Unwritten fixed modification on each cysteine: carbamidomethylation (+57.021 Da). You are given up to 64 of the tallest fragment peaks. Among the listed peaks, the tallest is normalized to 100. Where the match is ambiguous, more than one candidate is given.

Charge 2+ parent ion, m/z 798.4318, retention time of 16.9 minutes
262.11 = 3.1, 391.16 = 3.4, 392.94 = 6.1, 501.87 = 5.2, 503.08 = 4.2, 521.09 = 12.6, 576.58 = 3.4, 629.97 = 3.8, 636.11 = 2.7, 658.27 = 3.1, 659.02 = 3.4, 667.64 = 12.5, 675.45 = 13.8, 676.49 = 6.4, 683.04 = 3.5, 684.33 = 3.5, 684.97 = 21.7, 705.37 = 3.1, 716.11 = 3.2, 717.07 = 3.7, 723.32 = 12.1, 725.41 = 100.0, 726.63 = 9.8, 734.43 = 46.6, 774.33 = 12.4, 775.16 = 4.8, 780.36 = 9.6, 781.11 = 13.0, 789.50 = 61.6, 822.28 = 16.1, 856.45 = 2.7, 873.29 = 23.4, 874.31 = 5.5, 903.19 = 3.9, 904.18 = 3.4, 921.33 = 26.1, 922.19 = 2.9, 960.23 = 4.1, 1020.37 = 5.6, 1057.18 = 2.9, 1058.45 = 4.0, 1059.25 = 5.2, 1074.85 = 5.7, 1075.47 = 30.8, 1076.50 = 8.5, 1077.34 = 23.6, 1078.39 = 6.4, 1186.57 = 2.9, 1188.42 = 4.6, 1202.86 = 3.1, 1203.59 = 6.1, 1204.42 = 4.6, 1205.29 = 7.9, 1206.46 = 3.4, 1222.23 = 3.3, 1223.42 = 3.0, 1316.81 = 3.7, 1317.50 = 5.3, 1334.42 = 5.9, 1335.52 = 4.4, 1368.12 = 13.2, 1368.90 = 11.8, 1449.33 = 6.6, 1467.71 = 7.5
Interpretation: KVYQGVVVSDKMDK
Assignment confidence: 0.99
Other possibilities: none in contention
Modified residues: none
Formula: C70H118N18O22S
Error: +6.4 ppm
Bond coverage: 12 of 13
From protein: Small ribosomal subunit protein uS17 (rpsQ, A0A2T5IP95)
Protein positions: 9-22
Species: Trichococcus patagoniensis
Observed mass: 1594.849 Da
Matched peaks:
262.11,y2
391.16,b3
392.94,y3
521.09,y4
636.11,y5
658.27,b6-NH3
667.64,b12 2+
675.45,b6
676.49,b6 13C
684.97,y12 2+
723.32,y6
725.41,b13 2+ or y13-H2O 2+
734.43,y13 2+
774.33,b7
775.16,b7 13C
789.50,precursor-H2O 2+
822.28,y7
856.45,b8-NH3
873.29,b8
874.31,b8 13C
921.33,y8
922.19,y8 13C
1020.37,y9
1058.45,b10-NH3
1075.47,b10
1076.50,b10 13C
1077.34,y10
1078.39,y10 13C
1186.57,b11-NH3
1188.42,y11-NH3
1203.59,b11
1204.42,b11 13C
1317.50,b12-NH3
1334.42,b12
1335.52,b12 13C
1467.71,y13

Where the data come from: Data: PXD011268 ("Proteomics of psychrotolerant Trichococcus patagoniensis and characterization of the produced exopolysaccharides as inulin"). Material from Trichococcus patagoniensis was analysed. The study examines cold adaptation in the psychrotolerant bacterium Trichococcus patagoniensis, which grows best at 30 °C but can grow below 0 °C and produces exopolysaccharide in the cold. Proteomes of cells grown at 0 °C and 30 °C were compared in quadruplicate cultures. Each sample was split into 4 gel slices, and the exopolysaccharide was characterised. Sample conditions: strain: DSM 18806T; material: cells; treatment: growth at 0 °C; extract: French press lysate, in-gel tryptic digest; fraction: gel slice d. For digestion, trypsin was used. Acquired on LTQ Orbitrap with CID. Low-resolution MS/MS; allow 0.5 m/z on fragment masses.